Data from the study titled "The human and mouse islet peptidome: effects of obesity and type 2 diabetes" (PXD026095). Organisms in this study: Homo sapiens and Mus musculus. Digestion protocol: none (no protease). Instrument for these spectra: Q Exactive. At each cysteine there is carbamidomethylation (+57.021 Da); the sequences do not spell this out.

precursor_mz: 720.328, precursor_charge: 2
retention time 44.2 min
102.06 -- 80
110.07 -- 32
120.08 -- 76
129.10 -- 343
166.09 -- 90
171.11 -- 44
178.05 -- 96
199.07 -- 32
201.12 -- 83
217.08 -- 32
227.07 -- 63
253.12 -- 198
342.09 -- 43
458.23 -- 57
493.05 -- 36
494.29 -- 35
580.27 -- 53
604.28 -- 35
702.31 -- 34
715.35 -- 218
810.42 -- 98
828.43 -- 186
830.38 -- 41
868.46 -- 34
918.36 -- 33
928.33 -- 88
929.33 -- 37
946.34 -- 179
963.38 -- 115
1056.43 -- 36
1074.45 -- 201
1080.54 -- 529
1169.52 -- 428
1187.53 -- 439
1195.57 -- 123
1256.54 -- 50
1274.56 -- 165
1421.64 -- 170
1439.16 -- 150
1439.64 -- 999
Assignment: EDDPDRSMKLSF, 99%
Modified residues: none; Theoretical neutral mass: 1438.6398 Da; Share of listed intensity explained: 73%; Bond coverage: 6 of 11; Species: Mus musculus; Neutral mass: 1438.641 Da; Stretches of unproven order: E1-D2, P4-M8
Fragment assignments:
166.09  y1 +F
253.12  y2 +S
494.29  y4 +KL
1080.54  y9
1195.57  y10 +D
946.34  b8
1074.45  b9 +K
1187.53  b10 +L
1274.56  b11 +S
227.07  b2-H2O
342.09  b3-H2O
928.33  b8-H2O
929.33  b8-NH3
1056.43  b9-H2O
1169.52  b10-H2O
1256.54  b11-H2O
102.06  a1
217.08  a2
918.36  a8
1439.64  precursor
201.12  int LS
715.35  int PDRSMK
120.08  immonium F